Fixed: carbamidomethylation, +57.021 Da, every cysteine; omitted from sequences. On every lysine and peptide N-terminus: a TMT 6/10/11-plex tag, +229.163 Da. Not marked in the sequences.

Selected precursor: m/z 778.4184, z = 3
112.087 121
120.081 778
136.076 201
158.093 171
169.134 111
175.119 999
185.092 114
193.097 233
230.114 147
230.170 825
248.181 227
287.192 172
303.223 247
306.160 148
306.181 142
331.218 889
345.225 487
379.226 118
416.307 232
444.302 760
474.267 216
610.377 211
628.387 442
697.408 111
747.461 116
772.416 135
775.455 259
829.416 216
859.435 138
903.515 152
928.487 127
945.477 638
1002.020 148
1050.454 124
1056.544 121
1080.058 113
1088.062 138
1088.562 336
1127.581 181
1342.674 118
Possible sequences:
1) TLPSFQASQAQVSREEGLR, probability 90%
Modifications: only the fixed ones
Formula: C97[13C]4H166N29[15N]O33
Theoretical neutral mass: 2332.2338 Da
Precursor error: -0.2 ppm
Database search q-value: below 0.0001
Protein: Pyruvate dehydrogenase E1 component subunit alpha (pdhA, Q31LU5)
Residues: 6-24
Protein's organism: Synechococcus elongatus
Matched peaks: 112.087 -> imm. R-NH3, 120.081 -> imm. F, 158.093 -> y1-NH3, 175.119 -> y1, 185.092 -> internal-PS, 230.170 -> whole tag, 303.223 -> a1, 331.218 -> b1, 345.225 -> y3, 416.307 -> a2, 444.302 -> b2, 474.267 -> y4, 610.377 -> b4-H2O, 628.387 -> b4, 747.461 -> a5, 772.416 -> prec-H2O 3+, 775.455 -> b5, 829.416 -> y7-NH3, 903.515 -> b6, 928.487 -> y8-NH3, 945.477 -> y17 2+, 1002.020 -> y18 2+, 1056.544 -> y9-NH3, 1127.581 -> y10-NH3, 1342.674 -> y12-NH3

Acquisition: The sample originates from Synechococcus elongatus PCC 7942 = FACHB-805. Conditions of this sample: strain: PCC 7942. For digestion, trypsin was used. What were the spectra measured on? Q Exactive HF.